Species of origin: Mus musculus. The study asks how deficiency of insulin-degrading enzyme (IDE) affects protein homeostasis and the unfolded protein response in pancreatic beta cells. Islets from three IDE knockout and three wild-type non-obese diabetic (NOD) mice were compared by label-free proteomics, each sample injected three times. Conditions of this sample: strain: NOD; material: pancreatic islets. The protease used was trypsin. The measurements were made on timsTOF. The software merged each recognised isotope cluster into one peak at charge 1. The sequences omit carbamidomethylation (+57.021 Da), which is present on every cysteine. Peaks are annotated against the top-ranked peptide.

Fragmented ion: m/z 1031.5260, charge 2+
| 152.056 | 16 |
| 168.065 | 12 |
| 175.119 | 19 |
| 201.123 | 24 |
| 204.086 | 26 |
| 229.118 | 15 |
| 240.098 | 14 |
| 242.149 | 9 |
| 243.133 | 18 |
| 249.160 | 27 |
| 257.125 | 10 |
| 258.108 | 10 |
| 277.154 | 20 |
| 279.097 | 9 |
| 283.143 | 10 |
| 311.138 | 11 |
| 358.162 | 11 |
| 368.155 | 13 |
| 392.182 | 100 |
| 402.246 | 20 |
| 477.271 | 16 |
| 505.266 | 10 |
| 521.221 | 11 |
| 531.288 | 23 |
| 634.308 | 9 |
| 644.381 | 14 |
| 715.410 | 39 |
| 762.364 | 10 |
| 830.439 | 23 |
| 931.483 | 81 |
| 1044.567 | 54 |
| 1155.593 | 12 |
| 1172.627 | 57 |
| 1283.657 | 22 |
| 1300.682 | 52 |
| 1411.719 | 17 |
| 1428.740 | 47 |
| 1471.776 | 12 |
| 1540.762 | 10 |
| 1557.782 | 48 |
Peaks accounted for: 175.119 is y1, 402.246 is y3, 531.288 is y4, 715.410 is y6, 830.439 is y7, 931.483 is y8, 1044.567 is y9, 1172.627 is y10, 1300.682 is y11, 1428.740 is y12, 1557.782 is y13, 277.154 is b2, 392.182 is b3, 505.266 is b4, 634.308 is b5, 762.364 is b6, 1155.593 is y10-NH3, 1283.657 is y11-NH3, 1411.719 is y12-NH3, 1540.762 is y13-NH3, 249.160 is a2, 477.271 is a4, 201.123 is internal-DI-CO, 229.118 is internal-DI, 240.098 is internal-EQ-H2O, 242.149 is internal-QI, 243.133 is internal-IE, 257.125 is internal-QQ, 258.108 is internal-EQ, 279.097 is internal-YD, 358.162 is internal-DIE, 521.221 is internal-YDIE
Shortlist:
* LYDIEQQQITDALENIR (confidence 99%)
Molecular formula: C89H144N24O32; Calculated monoisotopic mass: 2061.0378 Da; Share of listed intensity explained: 88%; Cleavages seen: 13 of 16; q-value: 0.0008; Protein match: Lambda-crystallin homolog (Cryl1, Q99KP3); Taxon: Mus musculus; Observed mass: 2061.037 Da